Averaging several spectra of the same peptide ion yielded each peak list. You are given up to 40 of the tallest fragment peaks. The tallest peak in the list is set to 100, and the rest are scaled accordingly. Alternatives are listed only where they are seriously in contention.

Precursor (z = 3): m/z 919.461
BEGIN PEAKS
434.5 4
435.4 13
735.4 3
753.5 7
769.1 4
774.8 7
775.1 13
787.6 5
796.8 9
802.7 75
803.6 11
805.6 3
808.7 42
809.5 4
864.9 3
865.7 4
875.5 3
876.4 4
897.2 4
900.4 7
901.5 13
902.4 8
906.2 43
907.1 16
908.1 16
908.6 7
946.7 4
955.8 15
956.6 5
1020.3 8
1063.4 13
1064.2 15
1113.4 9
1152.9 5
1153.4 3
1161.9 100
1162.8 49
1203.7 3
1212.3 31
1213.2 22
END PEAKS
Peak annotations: y17^2+ at 906.2 | y18^2+ at 955.8 | y19^2+ at 1020.3 | y20^2+ at 1063.4 | y21^2+ at 1113.4 | y22^2+ at 1161.9 | y22^3+ at 775.1 | y23^2+ at 1212.3 | y23^3+ at 808.7 | b3 at 435.4
Proposed peptide: WFTPVSEVPLC[Carbamidomethyl]GHATMASAAVLFHK
Estimated confidence: 90%
Monoisotopic mass: 2755.3614 Da; Matched intensity: 47%; Bond coverage: 7 of 24; Protein: Phenazine biosynthesis-like domain-containing protein (Pbld, Q68G31); Residues: 69-93; Protein's organism: Rattus norvegicus; Stretches of unproven order: W1-F2, P9-K25

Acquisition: Source organism: Rattus norvegicus. Fragmentation | CID. Fragment tolerance: 0.5 m/z.